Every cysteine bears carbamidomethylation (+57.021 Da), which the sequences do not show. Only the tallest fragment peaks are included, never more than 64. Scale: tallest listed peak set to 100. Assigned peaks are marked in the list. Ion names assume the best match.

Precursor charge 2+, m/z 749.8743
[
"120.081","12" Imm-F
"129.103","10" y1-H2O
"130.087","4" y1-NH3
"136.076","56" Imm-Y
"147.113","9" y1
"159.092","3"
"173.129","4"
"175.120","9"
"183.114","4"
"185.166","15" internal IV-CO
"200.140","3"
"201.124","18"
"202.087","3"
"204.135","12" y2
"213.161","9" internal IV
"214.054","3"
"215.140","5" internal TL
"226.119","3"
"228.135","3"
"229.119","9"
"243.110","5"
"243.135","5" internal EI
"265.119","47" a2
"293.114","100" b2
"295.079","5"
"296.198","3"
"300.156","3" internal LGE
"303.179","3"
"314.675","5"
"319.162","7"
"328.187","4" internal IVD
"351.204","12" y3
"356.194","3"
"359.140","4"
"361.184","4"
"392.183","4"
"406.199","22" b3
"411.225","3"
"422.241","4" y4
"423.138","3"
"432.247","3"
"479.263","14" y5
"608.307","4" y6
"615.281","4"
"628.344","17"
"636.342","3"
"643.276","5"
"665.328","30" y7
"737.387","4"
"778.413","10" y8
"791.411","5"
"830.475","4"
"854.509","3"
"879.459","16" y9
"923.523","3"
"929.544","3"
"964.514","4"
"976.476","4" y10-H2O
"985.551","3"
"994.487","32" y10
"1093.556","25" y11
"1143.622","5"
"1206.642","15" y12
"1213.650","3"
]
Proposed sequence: YEIVDTLGEGAFGK (0.99)
Modifications: none; Monoisotopic mass: 1497.7351 Da; Explained intensity: 73%; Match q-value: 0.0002; Precursor neutral mass: 1497.734 Da

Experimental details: Biological source: Homo sapiens. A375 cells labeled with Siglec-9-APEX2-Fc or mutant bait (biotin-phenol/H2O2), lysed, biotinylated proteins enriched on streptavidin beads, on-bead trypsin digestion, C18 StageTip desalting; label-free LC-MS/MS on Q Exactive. Sample details: strain: A375 melanoma cell line; material: cells; extract: streptavidin enrichment of biotinylated proteins. The protease used was trypsin. Acquired on Q Exactive with HCD.